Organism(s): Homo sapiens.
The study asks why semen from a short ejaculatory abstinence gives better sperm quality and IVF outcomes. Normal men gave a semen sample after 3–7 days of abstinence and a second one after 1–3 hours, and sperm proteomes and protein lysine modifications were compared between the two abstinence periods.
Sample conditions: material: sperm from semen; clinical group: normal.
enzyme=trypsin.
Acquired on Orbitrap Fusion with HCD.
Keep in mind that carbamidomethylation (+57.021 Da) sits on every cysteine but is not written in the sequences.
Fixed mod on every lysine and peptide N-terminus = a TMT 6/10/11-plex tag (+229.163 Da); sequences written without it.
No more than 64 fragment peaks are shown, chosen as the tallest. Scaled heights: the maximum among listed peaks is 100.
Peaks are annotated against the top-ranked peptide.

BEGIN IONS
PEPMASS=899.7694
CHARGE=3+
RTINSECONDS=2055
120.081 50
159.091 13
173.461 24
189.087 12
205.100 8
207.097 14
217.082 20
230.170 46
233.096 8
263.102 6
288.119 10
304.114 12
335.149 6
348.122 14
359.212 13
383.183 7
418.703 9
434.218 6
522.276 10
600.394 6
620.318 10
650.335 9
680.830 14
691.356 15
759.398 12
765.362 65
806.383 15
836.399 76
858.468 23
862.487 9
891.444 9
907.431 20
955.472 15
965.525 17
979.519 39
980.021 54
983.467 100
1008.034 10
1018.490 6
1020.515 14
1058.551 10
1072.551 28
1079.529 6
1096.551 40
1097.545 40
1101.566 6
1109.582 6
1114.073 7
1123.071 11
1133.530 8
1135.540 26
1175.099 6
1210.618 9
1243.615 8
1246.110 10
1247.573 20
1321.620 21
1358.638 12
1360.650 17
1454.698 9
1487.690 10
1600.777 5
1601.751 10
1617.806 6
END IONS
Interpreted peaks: 120.081 Imm-F, 189.087 y2-H2O, 205.100 int(TM-CO), 207.097 y2, 217.082 int(DT), 230.170 whole tag, 233.096 int(TM), 263.102 int(FN(deam)), 288.119 int(GET), 304.114 y3-H2O, 348.122 int(TMD), 359.212 b1, 522.276 b2, 600.394 int(ELK), 650.335 b3, 765.362 b4, 836.399 b5, 955.472 a6, 979.519 b12^2+, 980.021 b12^2+ isotope, 983.467 b6, 1008.034 b13^2+, 1072.551 b14^2+, 1079.529 b7-NH3, 1096.551 b7, 1097.545 b7 isotope, 1114.073 b15-H2O^2+, 1123.071 b15^2+, 1210.618 y9, 1243.615 b8, 1246.110 b17^2+, 1358.638 b9, 1454.698 y11, 1487.690 b10, 1600.777 b11, 1601.751 y12
Possible peptides:
* EYQDAFLFN(deam)ELKGETMDTS | high, 99%
Mods: deamidation on N9; Matched intensity: 69%; Cleavages seen: 16 of 18; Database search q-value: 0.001; From protein: RuvB-like 2 (RUVBL2, Q9Y230); Protein positions: 445-463; Protein's organism: Homo sapiens; Observed mass: 2696.286 Da